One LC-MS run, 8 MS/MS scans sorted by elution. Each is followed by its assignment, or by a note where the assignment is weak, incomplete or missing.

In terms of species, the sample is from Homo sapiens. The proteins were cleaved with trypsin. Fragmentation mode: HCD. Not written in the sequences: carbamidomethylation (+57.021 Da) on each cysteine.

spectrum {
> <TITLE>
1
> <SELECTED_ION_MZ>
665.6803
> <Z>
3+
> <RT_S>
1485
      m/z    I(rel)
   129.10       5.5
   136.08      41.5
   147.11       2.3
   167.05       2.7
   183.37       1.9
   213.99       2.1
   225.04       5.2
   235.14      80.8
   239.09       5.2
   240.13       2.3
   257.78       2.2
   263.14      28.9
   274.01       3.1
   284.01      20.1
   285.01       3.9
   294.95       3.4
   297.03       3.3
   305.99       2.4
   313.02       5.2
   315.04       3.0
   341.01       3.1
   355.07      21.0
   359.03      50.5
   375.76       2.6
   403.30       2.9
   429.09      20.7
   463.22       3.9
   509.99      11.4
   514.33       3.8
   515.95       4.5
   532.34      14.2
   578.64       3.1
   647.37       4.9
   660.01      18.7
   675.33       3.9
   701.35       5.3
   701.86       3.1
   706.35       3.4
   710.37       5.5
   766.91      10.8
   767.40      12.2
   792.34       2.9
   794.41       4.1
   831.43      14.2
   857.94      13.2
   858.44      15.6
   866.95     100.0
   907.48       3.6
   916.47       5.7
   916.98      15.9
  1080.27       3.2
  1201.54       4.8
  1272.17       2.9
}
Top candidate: YVAEIEKEKEEN(deam)EKKK (confidence 99%)
Modifications: deamidation on N12
Share of listed intensity explained: 63%
Bond coverage: 8 of 15
Protein match: Proteasome subunit alpha type-7 (PSMA7, O14818)
Annotated peaks:
- 129.10: y1-H2O
- 136.08: Y immonium
- 147.11: y1
- 235.14: a2
- 263.14: b2
- 403.30: y3
- 463.22: b4
- 514.33: y4-H2O
- 532.34: y4
- 647.37: y5
- 660.01: precursor-NH3+++
- 701.35: y11-H2O++
- 710.37: y11++
- 766.91: y12++
- 767.40: y12++ M+1
- 831.43: y13++
- 857.94: y14-H2O++
- 858.44: y14-NH3++
- 866.95: y14++
- 907.48: y15-H2O++

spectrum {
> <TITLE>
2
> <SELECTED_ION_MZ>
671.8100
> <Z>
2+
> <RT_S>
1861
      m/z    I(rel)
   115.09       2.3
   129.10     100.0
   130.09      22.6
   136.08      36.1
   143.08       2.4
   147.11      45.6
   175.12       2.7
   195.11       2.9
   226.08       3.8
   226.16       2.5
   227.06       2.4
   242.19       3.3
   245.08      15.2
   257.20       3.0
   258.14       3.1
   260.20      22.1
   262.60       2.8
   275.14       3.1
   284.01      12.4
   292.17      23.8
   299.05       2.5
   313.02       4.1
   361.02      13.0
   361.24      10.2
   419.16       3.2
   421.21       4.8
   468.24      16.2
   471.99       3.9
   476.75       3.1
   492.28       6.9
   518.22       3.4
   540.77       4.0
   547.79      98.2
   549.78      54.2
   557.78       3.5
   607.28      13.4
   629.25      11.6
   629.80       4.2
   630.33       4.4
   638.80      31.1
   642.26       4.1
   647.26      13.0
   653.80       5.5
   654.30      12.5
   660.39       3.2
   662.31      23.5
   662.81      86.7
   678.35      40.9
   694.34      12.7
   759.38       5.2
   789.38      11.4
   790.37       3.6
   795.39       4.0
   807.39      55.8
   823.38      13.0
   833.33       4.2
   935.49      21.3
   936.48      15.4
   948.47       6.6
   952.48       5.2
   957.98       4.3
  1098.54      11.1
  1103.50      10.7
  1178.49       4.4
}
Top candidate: Q(deam)DYKEGEMTLK (confidence 99%)
Modifications: deamidation on Q1
Share of listed intensity explained: 65%
Bond coverage: 9 of 10
Protein match: Proteasome subunit alpha type-4 (PSMA4, P25789)
Annotated peaks:
- 129.10: y1-H2O
- 130.09: y1-NH3
- 136.08: Y immonium
- 147.11: y1
- 227.06: b2-H2O
- 242.19: y2-H2O
- 245.08: b2
- 258.14: KE internal
- 260.20: y2
- 292.17: YK internal
- 361.24: y3
- 419.16: GEMT internal
- 421.21: YKE internal
- 468.24: y8++
- 492.28: y4
- 518.22: b4-H2O
- 540.77: y9-H2O++
- 549.78: y9++
- 607.28: y10++
- 647.26: b5-H2O
- 662.81: precursor-H2O++
- 678.35: y6
- 789.38: y7-H2O
- 790.37: y7-NH3
- 807.39: y7
- 833.33: b7-H2O
- 935.49: y8
- 1098.54: y9
- 1178.49: b10-H2O

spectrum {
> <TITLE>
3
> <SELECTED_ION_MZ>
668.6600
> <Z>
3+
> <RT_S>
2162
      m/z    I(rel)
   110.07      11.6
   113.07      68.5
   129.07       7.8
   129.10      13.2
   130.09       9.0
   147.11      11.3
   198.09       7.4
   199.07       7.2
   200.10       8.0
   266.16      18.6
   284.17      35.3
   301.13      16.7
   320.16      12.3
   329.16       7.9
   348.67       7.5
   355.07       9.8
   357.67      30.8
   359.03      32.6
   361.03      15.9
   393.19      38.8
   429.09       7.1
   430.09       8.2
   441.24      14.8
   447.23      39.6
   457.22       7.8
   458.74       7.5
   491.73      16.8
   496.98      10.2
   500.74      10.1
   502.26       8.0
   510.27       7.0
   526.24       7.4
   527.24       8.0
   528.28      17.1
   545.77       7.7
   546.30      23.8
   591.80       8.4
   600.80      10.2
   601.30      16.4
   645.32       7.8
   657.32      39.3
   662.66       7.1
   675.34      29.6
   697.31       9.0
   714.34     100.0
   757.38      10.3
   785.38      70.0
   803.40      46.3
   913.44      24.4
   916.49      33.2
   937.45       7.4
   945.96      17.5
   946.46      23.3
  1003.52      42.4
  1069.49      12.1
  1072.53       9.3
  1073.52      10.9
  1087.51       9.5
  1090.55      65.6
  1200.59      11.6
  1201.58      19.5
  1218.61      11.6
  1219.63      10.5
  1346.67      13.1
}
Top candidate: (ac)-AIGSASEGAQSSLQEVYHK (confidence 99%)
Modifications: acetylation on the N-terminus
Share of listed intensity explained: 45%
Bond coverage: 13 of 18
Protein match: Proteasome subunit alpha type-5 (PSMA5, P28066)
Annotated peaks:
- 110.07: H immonium
- 129.07: GA internal
- 129.10: y1-H2O
- 130.09: y1-NH3
- 147.11: y1
- 200.10: AQ internal
- 266.16: y2-H2O
- 284.17: y2
- 301.13: YH internal
- 447.23: y3
- 458.74: y7++
- 502.26: y8++
- 545.77: y9++
- 546.30: y4
- 600.80: y10-H2O++
- 645.32: y11++
- 662.66: precursor-H2O+++
- 675.34: y5
- 697.31: b8-H2O
- 803.40: y6
- 916.49: y7
- 937.45: y18-NH3++
- 945.96: y18++
- 946.46: y18++ M+1
- 1003.52: y8
- 1072.53: y9-H2O
- 1073.52: y9-NH3
- 1090.55: y9
- 1218.61: y10
- 1346.67: y12

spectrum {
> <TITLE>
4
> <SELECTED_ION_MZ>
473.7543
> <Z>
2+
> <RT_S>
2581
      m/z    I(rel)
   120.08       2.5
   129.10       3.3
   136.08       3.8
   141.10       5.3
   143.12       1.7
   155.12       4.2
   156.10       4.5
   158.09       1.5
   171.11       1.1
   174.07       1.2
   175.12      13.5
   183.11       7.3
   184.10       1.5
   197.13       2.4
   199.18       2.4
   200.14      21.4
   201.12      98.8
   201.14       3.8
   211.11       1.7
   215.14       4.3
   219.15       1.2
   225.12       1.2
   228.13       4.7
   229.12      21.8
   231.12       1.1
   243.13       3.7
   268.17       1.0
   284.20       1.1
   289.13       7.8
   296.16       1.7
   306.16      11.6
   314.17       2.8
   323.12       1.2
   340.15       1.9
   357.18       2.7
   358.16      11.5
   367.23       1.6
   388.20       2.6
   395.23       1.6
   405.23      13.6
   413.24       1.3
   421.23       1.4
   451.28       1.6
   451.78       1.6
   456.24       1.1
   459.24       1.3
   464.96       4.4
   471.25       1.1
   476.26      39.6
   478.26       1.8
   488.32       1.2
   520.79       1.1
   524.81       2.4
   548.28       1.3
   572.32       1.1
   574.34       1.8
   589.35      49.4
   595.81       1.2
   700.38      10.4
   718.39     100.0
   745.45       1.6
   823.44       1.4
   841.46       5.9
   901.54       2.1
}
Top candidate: N(deam)IELAVMR (confidence 99%)
Modifications: deamidation on N1
Share of listed intensity explained: 79%
Bond coverage: 6 of 7
Protein match: Proteasome subunit alpha type-7 (PSMA7, O14818)
Annotated peaks:
- 143.12: AV-CO internal
- 158.09: y1-NH3
- 171.11: AV internal
- 175.12: y1
- 201.12: a2
- 211.11: b2-H2O
- 215.14: IE-CO internal
- 225.12: IE-H2O internal
- 229.12: b2
- 231.12: VM internal
- 243.13: IE internal
- 284.20: LAV internal
- 289.13: y2-NH3
- 296.16: ELA-H2O internal
- 306.16: y2
- 314.17: ELA internal
- 340.15: b3-H2O
- 358.16: b3
- 388.20: y3-NH3
- 405.23: y3
- 413.24: ELAV internal
- 459.24: y4-NH3
- 471.25: b4
- 476.26: y4
- 572.32: y5-NH3
- 589.35: y5
- 700.38: y6-H2O
- 718.39: y6

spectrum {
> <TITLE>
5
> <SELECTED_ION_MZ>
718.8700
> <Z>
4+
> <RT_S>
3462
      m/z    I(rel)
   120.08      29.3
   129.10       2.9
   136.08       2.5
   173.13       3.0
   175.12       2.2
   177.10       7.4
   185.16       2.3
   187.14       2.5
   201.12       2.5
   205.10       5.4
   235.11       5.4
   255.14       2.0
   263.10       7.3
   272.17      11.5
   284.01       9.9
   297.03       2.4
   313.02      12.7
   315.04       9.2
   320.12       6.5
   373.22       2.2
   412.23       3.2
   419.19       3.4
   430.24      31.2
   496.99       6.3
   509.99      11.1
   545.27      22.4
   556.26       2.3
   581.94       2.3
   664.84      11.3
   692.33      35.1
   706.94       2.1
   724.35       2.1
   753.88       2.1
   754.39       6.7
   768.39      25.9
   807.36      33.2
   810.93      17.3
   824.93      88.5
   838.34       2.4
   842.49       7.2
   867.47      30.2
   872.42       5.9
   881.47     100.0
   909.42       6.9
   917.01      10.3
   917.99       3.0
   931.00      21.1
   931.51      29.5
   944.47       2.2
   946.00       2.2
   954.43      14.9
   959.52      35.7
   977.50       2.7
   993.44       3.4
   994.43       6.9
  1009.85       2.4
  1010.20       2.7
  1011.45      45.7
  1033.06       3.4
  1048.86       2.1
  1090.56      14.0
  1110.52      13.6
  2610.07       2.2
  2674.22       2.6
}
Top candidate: YTQSNGRRPFGISALIVGFDFDGTPR at M+1 (confidence 90%)
Modifications: none
Share of listed intensity explained: 73%
Bond coverage: 12 of 25
Protein match: Proteasome subunit alpha type-7 (PSMA7, O14818)
Annotated peaks:
- 120.08: F immonium
- 136.08: Y immonium
- 173.13: IS-CO internal
- 175.12: y1
- 177.10: FG-CO internal
- 201.12: IS internal
- 205.10: FG internal
- 235.11: FD-CO internal
- 255.14: y2-NH3
- 263.10: FD internal
- 272.17: y2
- 320.12: GFD internal
- 373.22: y3
- 412.23: y4-H2O
- 419.19: VGFD internal
- 430.24: y4
- 545.27: y5
- 692.33: y6
- 724.35: b13-NH3++
- 768.39: b14++
- 824.93: b15++
- 881.47: b16++
- 931.00: b17++
- 931.51: b17++ M+1
- 954.43: y8
- 959.52: b18++
- 993.44: y9-H2O
- 994.43: y9-NH3
- 1011.45: y9
- 1033.06: b19++
- 1090.56: b20++
- 1110.52: y10

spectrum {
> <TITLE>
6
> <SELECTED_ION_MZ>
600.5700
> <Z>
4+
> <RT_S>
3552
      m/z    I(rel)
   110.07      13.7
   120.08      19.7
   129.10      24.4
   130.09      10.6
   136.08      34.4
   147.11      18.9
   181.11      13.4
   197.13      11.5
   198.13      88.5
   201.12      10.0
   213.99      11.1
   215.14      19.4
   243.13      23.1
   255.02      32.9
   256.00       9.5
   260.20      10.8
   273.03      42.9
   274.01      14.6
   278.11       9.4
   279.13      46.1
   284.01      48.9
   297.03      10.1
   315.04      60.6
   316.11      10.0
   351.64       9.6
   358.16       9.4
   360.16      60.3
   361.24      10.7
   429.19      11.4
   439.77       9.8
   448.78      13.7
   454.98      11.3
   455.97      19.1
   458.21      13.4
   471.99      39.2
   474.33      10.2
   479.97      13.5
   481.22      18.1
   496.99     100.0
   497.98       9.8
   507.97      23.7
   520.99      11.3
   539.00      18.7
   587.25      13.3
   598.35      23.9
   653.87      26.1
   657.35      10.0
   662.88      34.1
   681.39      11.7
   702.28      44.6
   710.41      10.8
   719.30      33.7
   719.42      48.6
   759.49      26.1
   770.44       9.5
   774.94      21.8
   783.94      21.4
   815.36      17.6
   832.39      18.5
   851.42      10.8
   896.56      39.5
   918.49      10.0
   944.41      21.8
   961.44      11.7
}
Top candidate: (ac)-RYNEDLELEDAIHTAILTLK (confidence 90%)
Modifications: acetylation on the N-terminus
Share of listed intensity explained: 38%
Bond coverage: 10 of 19
Protein match: Proteasome subunit alpha type-2 (PSMA2, P25787)
Annotated peaks:
- 110.07: H immonium
- 129.10: y1-H2O
- 130.09: y1-NH3
- 136.08: Y immonium
- 147.11: y1
- 260.20: y2
- 316.11: EDA internal
- 351.64: b5-H2O++
- 358.16: EDL internal
- 361.24: y3
- 429.19: LEDA internal
- 439.77: y8-H2O++
- 448.78: y8++
- 458.21: b3-H2O
- 474.33: y4
- 587.25: b4-H2O
- 598.35: y11++
- 653.87: y12-H2O++
- 662.88: y12++
- 702.28: b5-H2O
- 710.41: y13-H2O++
- 719.42: y13++
- 759.49: y7
- 774.94: y14-H2O++
- 783.94: y14++
- 815.36: b6-H2O
- 896.56: y8
- 944.41: b7-H2O

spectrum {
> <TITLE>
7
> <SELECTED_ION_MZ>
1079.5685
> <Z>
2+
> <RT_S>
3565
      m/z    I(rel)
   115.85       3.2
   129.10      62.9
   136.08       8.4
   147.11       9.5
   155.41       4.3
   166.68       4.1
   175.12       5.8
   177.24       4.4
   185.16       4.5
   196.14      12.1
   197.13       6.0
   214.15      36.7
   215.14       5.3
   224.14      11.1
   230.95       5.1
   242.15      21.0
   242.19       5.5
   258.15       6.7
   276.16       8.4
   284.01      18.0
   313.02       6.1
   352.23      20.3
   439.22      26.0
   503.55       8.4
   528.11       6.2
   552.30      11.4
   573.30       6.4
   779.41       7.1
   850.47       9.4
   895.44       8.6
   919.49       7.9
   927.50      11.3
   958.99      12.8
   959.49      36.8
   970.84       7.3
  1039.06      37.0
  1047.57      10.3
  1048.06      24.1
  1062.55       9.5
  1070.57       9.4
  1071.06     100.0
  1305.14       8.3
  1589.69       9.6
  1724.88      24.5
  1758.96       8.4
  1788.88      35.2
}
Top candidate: QIKPYTLM(ox)SMVANLLYEK (confidence 55%); alternatively QIKPYTLMSM(ox)VANLLYEK (confidence 35%)
The fragments leave the site open.
Protein match: Proteasome subunit beta type-3 (PSMB3, P49720)
Annotated peaks for the leading candidate:
- 129.10: y1-H2O
- 136.08: Y immonium
- 147.11: y1
- 197.13: TL-H2O internal
- 214.15: a2
- 215.14: TL internal
- 224.14: b2-H2O
- 242.15: b2
- 242.19: IK internal
- 258.15: y2-H2O
- 276.16: y2
- 352.23: b3-H2O
- 439.22: y3
- 552.30: y4
- 850.47: y7
- 958.99: y16++
- 1047.57: precursor-CH4SO++
- 1048.06: precursor-CH4SO++ M+1
- 1071.06: precursor-NH3++
- 1724.88: y15-CH4SO
- 1788.88: y15

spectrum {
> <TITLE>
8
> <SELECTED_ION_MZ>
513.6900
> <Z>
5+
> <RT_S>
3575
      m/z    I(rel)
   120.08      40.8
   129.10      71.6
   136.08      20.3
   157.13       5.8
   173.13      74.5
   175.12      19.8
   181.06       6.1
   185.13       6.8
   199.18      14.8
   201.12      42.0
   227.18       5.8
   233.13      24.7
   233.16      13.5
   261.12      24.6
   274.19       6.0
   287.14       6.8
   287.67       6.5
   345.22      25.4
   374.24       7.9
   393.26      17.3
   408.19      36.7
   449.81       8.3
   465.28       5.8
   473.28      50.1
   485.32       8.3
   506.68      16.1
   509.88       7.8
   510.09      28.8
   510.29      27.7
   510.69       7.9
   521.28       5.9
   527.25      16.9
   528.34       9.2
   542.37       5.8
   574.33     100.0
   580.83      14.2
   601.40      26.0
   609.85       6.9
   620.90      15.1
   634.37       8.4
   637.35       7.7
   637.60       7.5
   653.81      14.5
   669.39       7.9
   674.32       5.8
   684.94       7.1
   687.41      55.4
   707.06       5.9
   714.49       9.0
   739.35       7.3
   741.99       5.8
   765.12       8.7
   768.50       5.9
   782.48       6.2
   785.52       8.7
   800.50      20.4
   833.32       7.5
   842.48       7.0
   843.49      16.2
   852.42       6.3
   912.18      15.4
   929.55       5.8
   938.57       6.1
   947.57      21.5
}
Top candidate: QDYKEGEMTLKSALALAIKVLNK at M+1 (confidence 90%)
Modifications: none
Share of listed intensity explained: 26%
Bond coverage: 9 of 22
Protein match: Proteasome subunit alpha type-4 (PSMA4, P25789)
Annotated peaks:
- 129.10: y1-H2O
- 136.08: Y immonium
- 374.24: y3
- 393.26: y7++
- 449.81: y8++
- 485.32: y9++
- 509.88: precursor-H2O^5
- 510.09: precursor-NH3^5
- 510.29: precursor-NH3^5 M+1
- 528.34: y15+++
- 601.40: y5
- 620.90: y12++
- 684.94: y13++
- 714.49: y6
- 768.50: y7-NH3
- 785.52: y7
- 833.32: b7-NH3